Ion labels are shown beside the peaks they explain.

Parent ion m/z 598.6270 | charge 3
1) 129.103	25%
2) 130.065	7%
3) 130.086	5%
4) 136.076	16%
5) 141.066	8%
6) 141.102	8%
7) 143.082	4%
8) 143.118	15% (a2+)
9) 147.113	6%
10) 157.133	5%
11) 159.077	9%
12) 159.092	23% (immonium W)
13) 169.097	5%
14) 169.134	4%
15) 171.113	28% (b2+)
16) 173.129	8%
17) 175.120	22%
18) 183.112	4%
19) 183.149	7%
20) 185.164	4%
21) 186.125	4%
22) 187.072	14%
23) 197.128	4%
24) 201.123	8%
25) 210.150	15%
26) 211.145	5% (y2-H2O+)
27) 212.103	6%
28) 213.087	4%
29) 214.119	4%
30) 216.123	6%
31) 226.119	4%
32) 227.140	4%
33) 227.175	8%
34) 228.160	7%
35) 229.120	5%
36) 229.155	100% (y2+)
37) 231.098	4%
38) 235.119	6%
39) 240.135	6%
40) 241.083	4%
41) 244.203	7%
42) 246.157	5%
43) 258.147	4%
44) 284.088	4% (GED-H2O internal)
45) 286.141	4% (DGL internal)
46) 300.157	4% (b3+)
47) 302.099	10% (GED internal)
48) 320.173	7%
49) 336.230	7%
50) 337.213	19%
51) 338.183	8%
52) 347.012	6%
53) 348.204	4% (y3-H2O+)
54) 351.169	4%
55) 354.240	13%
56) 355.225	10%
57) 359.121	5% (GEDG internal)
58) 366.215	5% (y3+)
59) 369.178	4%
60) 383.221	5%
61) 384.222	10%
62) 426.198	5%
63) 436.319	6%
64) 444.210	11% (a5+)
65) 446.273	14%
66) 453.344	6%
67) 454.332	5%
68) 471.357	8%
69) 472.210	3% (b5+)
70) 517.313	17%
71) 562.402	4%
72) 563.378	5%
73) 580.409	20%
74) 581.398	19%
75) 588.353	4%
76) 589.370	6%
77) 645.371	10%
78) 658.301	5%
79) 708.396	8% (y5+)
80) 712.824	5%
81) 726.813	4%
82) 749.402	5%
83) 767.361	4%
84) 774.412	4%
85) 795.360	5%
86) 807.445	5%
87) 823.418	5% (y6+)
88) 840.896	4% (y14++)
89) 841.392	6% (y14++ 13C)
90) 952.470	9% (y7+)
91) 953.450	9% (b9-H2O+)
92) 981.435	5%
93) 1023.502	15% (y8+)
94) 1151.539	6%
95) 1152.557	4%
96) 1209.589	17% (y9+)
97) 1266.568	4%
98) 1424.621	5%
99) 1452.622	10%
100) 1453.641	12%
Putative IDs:
  IGEDGLWAEDRWHPL (0.99)
PTMs: none
Monoisotopic mass: 1792.8533 Da
Intensity explained: 34%
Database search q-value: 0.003

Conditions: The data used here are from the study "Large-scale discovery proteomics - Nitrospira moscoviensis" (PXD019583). The material is from Nitrospira moscoviensis. Sample details: strain: M-1; genome: NZ_CP011801.1; material: cells; medium: NOB mineral salts medium with nitrite; setting: membrane bioreactor, steady state; extract: membrane protein fraction (DDM solubilised). For digestion, trypsin was used. Mass spectrometer used: Q Exactive.